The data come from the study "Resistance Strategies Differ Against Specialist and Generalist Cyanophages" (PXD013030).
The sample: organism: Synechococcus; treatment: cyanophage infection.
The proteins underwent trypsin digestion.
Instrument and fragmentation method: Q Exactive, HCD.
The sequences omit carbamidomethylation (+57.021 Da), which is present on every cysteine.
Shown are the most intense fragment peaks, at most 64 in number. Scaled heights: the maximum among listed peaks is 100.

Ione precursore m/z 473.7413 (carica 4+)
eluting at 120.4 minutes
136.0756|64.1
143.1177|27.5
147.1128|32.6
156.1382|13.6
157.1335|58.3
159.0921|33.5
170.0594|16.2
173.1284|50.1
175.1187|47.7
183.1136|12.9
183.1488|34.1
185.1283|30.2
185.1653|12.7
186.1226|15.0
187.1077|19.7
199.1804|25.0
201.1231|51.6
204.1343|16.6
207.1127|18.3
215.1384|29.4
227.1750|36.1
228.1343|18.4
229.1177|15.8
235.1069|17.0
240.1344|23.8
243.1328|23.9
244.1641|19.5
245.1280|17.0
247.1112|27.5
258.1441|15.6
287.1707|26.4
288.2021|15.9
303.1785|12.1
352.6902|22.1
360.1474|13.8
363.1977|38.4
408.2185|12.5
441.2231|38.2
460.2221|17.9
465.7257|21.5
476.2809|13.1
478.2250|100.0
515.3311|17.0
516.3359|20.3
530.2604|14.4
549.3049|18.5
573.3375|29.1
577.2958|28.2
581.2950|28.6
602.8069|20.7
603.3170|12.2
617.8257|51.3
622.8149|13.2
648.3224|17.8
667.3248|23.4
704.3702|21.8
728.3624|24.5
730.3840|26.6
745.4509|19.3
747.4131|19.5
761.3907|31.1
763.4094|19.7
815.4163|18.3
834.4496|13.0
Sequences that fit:
1) EKPKGDSLLEM(+15.99)AVDTSR (0.90)
Calculated mass: 1890.9357 Da | Precursor error: +0.2 ppm | Share of listed intensity explained: 21%
Explained peaks: y1 = 175.12; y3 = 363.20; y4 = 478.23; y5 = 577.30; y6 = 648.32; b2 = 258.14; b10 2+ = 549.30; b11 2+ = 622.81; y2-NH3 = 245.13; y4-H2O = 460.22; b2-H2O = 240.13